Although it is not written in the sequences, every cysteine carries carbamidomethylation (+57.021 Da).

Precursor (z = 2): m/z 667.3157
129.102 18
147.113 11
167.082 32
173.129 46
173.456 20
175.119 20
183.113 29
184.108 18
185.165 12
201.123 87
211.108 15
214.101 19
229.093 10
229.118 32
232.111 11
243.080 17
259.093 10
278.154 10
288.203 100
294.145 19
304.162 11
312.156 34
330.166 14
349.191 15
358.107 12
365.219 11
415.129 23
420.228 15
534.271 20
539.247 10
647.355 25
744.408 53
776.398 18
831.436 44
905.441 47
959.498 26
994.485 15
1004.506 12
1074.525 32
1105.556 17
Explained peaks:
175.119,y1 +R
288.203,y2 +L
647.355,y5 +MLD
744.408,y6 +P
831.436,y7 +S
959.498,y9 +GA
1074.525,y10 +D
243.080,b2-NH3
358.107,b3-NH3
415.129,b4-NH3
232.111,a2
Peptide call: QMDGASPMLDLR
Estimated confidence: 50%
Close rivals: QMDGASPMIDLR (50%)

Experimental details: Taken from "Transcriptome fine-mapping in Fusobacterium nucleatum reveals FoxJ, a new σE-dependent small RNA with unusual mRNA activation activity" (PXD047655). Source species: Fusobacterium nucleatum subsp. nucleatum ATCC 23726. Recorded for this sample: strain: ATCC 23726; material: cells; genome: NZ_CP028109.1. The enzyme used for digestion was trypsin. MS instrument: Orbitrap Fusion | fragmentation: HCD.